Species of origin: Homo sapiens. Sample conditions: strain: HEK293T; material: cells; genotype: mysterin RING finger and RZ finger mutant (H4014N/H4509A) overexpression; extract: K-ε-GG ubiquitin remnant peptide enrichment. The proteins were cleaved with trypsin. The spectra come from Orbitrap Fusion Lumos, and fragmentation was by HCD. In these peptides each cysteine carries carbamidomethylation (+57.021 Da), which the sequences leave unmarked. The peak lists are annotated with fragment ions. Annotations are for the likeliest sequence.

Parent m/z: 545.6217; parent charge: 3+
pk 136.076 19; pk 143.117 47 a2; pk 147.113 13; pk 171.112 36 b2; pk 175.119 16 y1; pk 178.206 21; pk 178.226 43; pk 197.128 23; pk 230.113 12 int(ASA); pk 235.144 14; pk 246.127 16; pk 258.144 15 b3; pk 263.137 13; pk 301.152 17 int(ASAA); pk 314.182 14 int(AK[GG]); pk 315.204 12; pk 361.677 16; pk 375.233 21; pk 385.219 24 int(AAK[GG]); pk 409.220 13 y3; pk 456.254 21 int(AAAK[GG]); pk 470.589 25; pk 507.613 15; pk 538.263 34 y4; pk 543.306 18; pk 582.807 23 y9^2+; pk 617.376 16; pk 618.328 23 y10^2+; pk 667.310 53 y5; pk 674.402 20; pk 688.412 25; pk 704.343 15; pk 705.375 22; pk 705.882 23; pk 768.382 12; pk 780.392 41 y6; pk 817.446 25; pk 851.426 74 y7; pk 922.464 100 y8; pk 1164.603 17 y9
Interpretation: VASAAAK[GG]AALEEFSR
Estimated probability: 99%
Not ruled out: -
Molecular formula: C70H115N21O24
Calculated monoisotopic mass: 1633.8424 Da
Precursor mass error: +0.5 ppm
Matched intensity: 58%
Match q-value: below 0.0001
Protein: SWI/SNF complex subunit SMARCC1 (SMARCC1, Q92922)
Precursor neutral mass: 1633.843 Da